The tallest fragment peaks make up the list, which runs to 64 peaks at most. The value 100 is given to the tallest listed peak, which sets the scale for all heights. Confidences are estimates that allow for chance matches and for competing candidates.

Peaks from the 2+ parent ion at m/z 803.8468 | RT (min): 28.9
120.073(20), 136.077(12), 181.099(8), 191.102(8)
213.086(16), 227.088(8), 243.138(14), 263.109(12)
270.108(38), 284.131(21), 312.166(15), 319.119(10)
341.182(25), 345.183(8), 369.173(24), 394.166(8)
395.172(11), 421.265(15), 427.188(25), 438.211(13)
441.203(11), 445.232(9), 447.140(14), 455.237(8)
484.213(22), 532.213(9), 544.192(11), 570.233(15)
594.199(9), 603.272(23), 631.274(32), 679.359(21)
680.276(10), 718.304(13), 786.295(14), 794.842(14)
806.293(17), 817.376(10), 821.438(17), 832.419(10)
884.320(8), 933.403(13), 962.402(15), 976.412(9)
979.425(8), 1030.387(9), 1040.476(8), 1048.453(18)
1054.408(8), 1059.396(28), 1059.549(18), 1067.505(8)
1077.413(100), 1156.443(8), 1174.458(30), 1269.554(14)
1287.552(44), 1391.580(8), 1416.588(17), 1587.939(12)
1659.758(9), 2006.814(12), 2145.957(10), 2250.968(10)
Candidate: GPDVDFSEDDPLEAT (confidence 98%)
PTMs: none; Monoisotopic mass: 1605.6682 Da; Precursor mass error: +6.7 ppm; Matched intensity: 53%; Bond coverage: 10 of 14; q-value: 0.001; Protein match: Interleukin-27 receptor subunit alpha (IL27RA, Q6UWB1); Residues the ladder does not order: G1-D3, E8-D9, A14-T15
Peak assignments:
1077.413,b(10)
1287.552,b(12)
270.108,b(3)
631.274,b(6)
1174.458,b(11)
1059.396,b(10)-H2O
341.182,a(4)
427.188,int. PDVD
369.173,b(4)
603.272,a(6)
484.213,b(5)
1416.588,b(13)
213.086,int. PD
962.402,b(9)
794.842,parent-H2O 2+
243.138,int. LE
1269.554,b(12)-H2O
447.140,int. SEDD
718.304,b(7)
441.203,int. DDPL
976.412,y(9)
191.102,y(2)
1156.443,b(11)-H2O

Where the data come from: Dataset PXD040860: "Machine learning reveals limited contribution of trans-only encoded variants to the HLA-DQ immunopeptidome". Material from Homo sapiens was analysed. Conditions of this sample: run type: fraction series; strain: IHW09023; material: HLA-homozygous B lymphoblastoid cells; medium: RPMI with 15% fetal bovine serum and sodium pyruvate; extract: HLA-DQ-bound peptides (SPVL3 antibody affinity eluate); fraction: RP-HPLC fraction 22. Proteolytic digestion was not part of the sample preparation. Mass spectrometer: TripleTOF 5600.